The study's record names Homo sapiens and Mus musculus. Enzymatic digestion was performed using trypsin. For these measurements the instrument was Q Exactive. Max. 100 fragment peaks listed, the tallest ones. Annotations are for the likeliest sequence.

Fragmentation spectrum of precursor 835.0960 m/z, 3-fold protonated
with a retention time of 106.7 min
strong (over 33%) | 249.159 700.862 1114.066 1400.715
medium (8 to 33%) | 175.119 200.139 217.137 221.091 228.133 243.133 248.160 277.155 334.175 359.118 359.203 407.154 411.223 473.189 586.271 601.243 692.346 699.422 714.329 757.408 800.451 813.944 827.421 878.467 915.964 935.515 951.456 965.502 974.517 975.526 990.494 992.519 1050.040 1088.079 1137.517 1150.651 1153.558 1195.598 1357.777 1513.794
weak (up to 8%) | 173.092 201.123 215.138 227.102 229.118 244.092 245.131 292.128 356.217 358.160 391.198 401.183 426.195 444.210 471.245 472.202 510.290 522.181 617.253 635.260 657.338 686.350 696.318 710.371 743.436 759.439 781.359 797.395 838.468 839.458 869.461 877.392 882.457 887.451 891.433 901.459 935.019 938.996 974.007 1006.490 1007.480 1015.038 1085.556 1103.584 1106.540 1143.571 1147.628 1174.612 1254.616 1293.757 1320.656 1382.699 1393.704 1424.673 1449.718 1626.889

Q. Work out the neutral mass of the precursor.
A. Computed: 2502.266 Da. Method: (m/z − 1.00728) × 3.

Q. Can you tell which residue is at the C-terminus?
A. K (lysine).

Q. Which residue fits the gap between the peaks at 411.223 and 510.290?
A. The spacing comes out at 99.067. That corresponds to valine (V), residue mass 99.068.

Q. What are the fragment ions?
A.
m/z 200.14: int. KA
m/z 201.12: int. DI-CO
m/z 215.14: int. IE-CO
m/z 221.09: int. YG
m/z 227.10: int. PE
m/z 229.12: int. DI
m/z 243.13: int. IE
m/z 244.09: int. GAD
m/z 248.16: y2+
m/z 249.16: a2+
m/z 277.16: b2+
m/z 292.13: int. YGA
m/z 334.18: b3+
m/z 356.22: int. IEL
m/z 358.16: int. DIE
m/z 359.12: int. GADD
m/z 407.15: int. YGAD
m/z 411.22: y3+
m/z 426.20: int. PEAQ
m/z 471.25: int. DIEL
m/z 473.19: int. DDIE
m/z 510.29: y4+
m/z 617.25: b6-H2O+
m/z 635.26: b6+
m/z 692.35: y12-NH3++
m/z 700.86: y12++
m/z 710.37: y6+
m/z 757.41: y13++
m/z 797.40: y21+++
m/z 813.94: y14++
m/z 838.47: y7+
m/z 869.46: y15-H2O++
m/z 877.39: b8+
m/z 878.47: y15++
m/z 935.02: y16++
m/z 935.52: y16++ M+1
m/z 975.53: y8+
m/z 990.49: b9+
m/z 992.52: y17++
m/z 1050.04: y18++
m/z 1085.56: y19++
m/z 1114.07: y20++
m/z 1174.61: y10+
m/z 1195.60: y21++
m/z 1382.70: b13-H2O+
m/z 1400.72: b13+
m/z 1513.79: y13+
m/z 1626.89: y14+

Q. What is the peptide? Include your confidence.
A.
* IYGADDIELLPEAQHKAEVYTK (confidence 99%)